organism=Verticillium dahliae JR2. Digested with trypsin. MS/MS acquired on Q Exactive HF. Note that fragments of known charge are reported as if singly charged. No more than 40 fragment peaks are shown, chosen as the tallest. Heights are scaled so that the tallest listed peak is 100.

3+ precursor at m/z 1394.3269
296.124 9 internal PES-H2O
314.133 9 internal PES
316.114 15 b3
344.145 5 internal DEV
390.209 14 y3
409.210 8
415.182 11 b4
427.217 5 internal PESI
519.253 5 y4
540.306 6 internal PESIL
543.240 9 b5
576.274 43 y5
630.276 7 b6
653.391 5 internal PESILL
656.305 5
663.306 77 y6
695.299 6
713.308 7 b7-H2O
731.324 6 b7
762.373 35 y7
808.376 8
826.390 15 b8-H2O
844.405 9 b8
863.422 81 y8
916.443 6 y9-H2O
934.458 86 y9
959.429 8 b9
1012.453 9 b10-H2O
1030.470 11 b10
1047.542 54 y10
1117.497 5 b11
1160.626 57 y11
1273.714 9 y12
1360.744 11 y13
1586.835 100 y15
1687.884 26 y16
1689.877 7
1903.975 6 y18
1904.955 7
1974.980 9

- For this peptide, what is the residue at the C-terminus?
  Arginine [R].

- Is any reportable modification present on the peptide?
  Modifications to report: none.

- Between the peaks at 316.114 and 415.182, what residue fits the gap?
  Peak-to-peak difference 99.068; matches valine (V), residue mass 99.068.

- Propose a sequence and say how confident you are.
  ADEVQSTIDASTSTTNVEDLEASETPESILLATVSGEQSR [99%]

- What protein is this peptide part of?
  Eukaryotic translation initiation factor 3 subunit A (TIF32, A0A2J8DT56), residues 110 to 149.

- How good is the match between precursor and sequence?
  The error is -1.9 ppm, given a calculated m/z of 1394.3295.

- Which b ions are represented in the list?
  b3, b4, b5, b6, b7, b8, b9, b10 and b11.